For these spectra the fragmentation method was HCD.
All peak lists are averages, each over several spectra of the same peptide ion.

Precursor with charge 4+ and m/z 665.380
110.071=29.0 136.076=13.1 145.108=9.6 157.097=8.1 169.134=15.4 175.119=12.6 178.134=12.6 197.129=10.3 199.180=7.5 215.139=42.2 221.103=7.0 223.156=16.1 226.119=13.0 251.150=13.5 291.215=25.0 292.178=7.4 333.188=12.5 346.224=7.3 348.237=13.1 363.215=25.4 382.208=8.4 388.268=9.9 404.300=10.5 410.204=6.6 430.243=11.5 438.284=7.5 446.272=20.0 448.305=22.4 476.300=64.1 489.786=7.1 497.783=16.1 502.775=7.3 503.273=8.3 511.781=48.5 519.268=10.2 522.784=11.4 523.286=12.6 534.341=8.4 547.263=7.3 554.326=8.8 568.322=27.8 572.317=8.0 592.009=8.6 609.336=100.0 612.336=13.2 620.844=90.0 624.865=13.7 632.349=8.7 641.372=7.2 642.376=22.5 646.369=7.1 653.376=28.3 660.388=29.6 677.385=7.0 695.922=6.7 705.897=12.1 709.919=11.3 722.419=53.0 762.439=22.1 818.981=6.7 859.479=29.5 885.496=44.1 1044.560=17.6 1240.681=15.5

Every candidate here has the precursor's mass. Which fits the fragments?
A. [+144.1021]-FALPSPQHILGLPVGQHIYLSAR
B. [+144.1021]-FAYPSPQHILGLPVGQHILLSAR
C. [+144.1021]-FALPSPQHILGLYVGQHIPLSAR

Best fit: A
Matches among the b and y ions: 28 for A, 6 for B and 21 for C.

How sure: 0.99
Assigned peaks:
175.12,y1 +R
333.19,y3 +SA
446.27,y4 +L
609.34,y5 +Y
722.42,y6 +I
859.48,y7 +H
430.24,y7²⁺
1044.56,y9 +GQ
522.78,y9²⁺
572.32,y10²⁺ +V
1240.68,y11 +P
620.84,y11²⁺
677.39,y12²⁺ +L
705.90,y13²⁺ +G
762.44,y14²⁺ +L
818.98,y15²⁺ +I
592.01,y16³⁺ +H
292.18,b1 +[+144.1021]-F
363.22,b2 +A
476.30,b3 +L
660.39,b5 +PS
885.50,b7 +PQ
511.78,b8²⁺ +H
568.32,b9²⁺ +I
624.87,b10²⁺ +L
653.38,b11²⁺ +G
709.92,b12²⁺ +L
646.37,b17³⁺
612.34,y11-NH3²⁺
642.38,b5-H2O
502.78,b8-H2O²⁺
503.27,b8-NH3²⁺
448.31,a3
157.10,int. VG
169.13,int. PV-CO
197.13,int. PV
223.16,int. HI-CO
226.12,int. PQ
251.15,int. HI
382.21,int. PVGQ
410.20,int. PSPQ
519.27,int. PVGQH
547.26,int. PSPQH
632.35,int. PVGQHI
110.07,imm H
136.08,imm Y
145.11,intact tag
523.29,y9²⁺+i